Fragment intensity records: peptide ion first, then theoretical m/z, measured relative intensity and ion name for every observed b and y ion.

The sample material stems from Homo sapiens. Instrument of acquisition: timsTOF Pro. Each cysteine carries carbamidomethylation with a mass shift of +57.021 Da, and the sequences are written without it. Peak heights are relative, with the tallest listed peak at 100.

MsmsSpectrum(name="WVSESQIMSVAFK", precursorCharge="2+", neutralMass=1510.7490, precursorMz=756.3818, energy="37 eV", mz_values=[286.155,294.181,373.187,464.287,502.230,551.319,589.262,682.359,717.320,795.443,923.502,1010.534,1139.577,1226.609,1325.677], intensity_values=[100.0,71.4,7.6,58.8,54.6,64.7,67.2,43.7,85.7,10.1,58.0,30.2,54.6,66.4,54.6], assignment=["b2","y2","b3","y4","b4","y5","b5","y6","b6","y7","y8","y9","y10","y11","y12"])

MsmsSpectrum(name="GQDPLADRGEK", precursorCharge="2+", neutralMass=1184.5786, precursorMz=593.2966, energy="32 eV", mz_values=[276.155,301.114,333.177,398.167,489.278,511.251,582.288,604.305,675.342,697.315,788.426,853.416,885.479,910.438,1000.506,1039.480], intensity_values=[9.7,9.0,14.8,16.8,23.7,14.6,14.1,16.3,24.3,6.5,9.6,10.4,100.0,17.8,16.9,7.8], assignment=["y2","b3","y3","b4","y4","b5","b6","y5","y6","b7","y7","b8","y8","b9","y9","b10"])

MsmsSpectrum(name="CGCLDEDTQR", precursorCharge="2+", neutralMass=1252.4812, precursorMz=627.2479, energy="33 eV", mz_values=[303.178,378.090,404.225,491.174,519.252,606.201,648.295,735.244,763.322,876.406,1036.436,1093.458], intensity_values=[77.1,39.8,63.6,48.3,51.3,24.6,75.4,32.2,100.0,93.7,37.3,43.2], assignment=["y2","b3","y3","b4","y4","b5","y5","b6","y6","y7","y8","y9"])

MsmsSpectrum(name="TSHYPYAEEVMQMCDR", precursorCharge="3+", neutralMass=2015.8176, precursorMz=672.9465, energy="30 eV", mz_values=[290.146,326.146,420.662,450.177,470.196,475.206,489.209,539.727,581.217,589.262,709.276,749.325,820.362,840.316,939.385,949.405,1068.427,1078.448,1177.516,1308.557], intensity_values=[28.6,42.3,61.8,29.5,46.5,80.9,22.0,42.3,41.5,100.0,56.0,31.5,19.9,74.3,29.1,17.8,26.1,39.0,12.9,36.9], assignment=["y2","b3","y6²⁺","y3","y7²⁺","b8²⁺","b4","b9²⁺","y4","b10²⁺","y5","b6","b7","y6","y7","b8","y8","b9","b10","b11"])

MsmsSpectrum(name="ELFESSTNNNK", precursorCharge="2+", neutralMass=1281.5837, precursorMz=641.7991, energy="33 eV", mz_values=[375.199,390.202,489.242,519.245,590.289,677.321,693.309,764.353,893.396,1040.464,1153.548], intensity_values=[74.4,67.7,39.1,69.2,68.4,47.4,57.1,95.5,100.0,45.9,28.6], assignment=["y3","b3","y4","b4","y5","y6","b6","y7","y8","y9","y10"])

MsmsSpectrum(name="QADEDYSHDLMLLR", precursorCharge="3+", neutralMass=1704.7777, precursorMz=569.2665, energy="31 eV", mz_values=[200.103,288.203,315.130,401.287,449.252,492.768,532.328,574.300,631.814,645.412,696.335,753.848,760.439,789.367,897.497,984.530,1147.593,1262.620], intensity_values=[22.6,40.3,15.4,14.8,24.1,13.2,30.5,23.7,31.9,61.0,14.8,27.8,100.0,17.0,14.3,32.2,11.0,11.3], assignment=["b2","y2","b3","y3","y7²⁺","y8²⁺","y4","y9²⁺","y10²⁺","y5","y11²⁺","y12²⁺","y6","y13²⁺","y7","y8","y9","y10"])

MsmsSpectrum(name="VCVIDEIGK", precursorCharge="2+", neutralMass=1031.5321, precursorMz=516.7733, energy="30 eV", mz_values=[260.106,317.218,359.175,446.261,561.288,587.286,674.372,773.440,933.471], intensity_values=[66.3,25.4,50.8,56.5,56.0,43.0,70.5,100.0,52.8], assignment=["b2","y3","b3","y4","y5","b5","y6","y7","y8"])